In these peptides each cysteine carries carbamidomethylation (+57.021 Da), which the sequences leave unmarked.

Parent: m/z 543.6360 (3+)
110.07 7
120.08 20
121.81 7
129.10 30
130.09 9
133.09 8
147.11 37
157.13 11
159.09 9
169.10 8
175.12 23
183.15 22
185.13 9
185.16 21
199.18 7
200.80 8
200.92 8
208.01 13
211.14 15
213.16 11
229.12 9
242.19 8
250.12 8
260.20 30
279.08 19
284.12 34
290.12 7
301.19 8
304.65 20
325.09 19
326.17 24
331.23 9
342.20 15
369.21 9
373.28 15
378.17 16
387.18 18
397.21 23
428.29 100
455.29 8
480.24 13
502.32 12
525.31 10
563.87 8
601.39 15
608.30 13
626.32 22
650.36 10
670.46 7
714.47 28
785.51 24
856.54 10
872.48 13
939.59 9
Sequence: PLDATQM(ox)AALVELLK
Probability correct: 0.99
Also possible: none
PTMs: oxidation on M7 | Intensity explained: 43% | Bonds covered: 12 of 14 | Measured neutral mass: 1627.886 Da | Order taken from the database: P1-L2, T5-Q6
Labelled peaks: 147.11 -> y1, 129.10 -> y1-H2O, 260.20 -> y2, 714.47 -> y6, 326.17 -> b3, 785.51 -> y7, 397.21 -> b4, 626.32 -> b6, 183.15 -> a2, 211.14 -> b2, 601.39 -> y5, 373.28 -> y3, 608.30 -> b6-H2O, 480.24 -> b5-H2O, 502.32 -> y4, 856.54 -> y8, 939.59 -> y9-CH4SO, 369.21 -> a4, 130.09 -> y1-NH3, 455.29 -> int(LVEL), 242.19 -> y2-H2O

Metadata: Peptides were generated by digestion with trypsin. Mass spectrometer: Q Exactive. Fragmentation method: HCD.